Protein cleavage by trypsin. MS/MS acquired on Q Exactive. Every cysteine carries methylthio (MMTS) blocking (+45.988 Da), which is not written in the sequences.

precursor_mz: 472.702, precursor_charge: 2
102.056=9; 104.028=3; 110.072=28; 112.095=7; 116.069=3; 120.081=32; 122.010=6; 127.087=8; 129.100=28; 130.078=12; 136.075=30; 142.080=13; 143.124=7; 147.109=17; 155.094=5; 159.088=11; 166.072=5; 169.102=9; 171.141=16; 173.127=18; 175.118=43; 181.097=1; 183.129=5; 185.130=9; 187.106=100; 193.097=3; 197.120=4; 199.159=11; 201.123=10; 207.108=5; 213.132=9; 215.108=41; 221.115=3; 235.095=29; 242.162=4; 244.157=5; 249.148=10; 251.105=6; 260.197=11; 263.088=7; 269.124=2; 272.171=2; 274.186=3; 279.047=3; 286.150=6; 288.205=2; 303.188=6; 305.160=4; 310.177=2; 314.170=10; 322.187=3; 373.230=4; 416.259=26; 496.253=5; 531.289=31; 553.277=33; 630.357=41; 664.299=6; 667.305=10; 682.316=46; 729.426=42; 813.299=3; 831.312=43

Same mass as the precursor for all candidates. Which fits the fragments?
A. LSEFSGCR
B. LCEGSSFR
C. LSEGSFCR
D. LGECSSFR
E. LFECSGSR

Best fit: B

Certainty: 99%
Peak assignments:
imm E	102.056
imm F	120.081
y1	175.118
a2	235.095
b2	263.088
y2-17	305.160
y2	322.187
y4	496.253
y5	553.277
y6-18	664.299
y6	682.316
y7-18	813.299
y7	831.312
Looks chimeric with: DVVVDIQR [z=2] - b3 314.170, y3 416.259, y4 531.289, y5 630.357, y6 729.426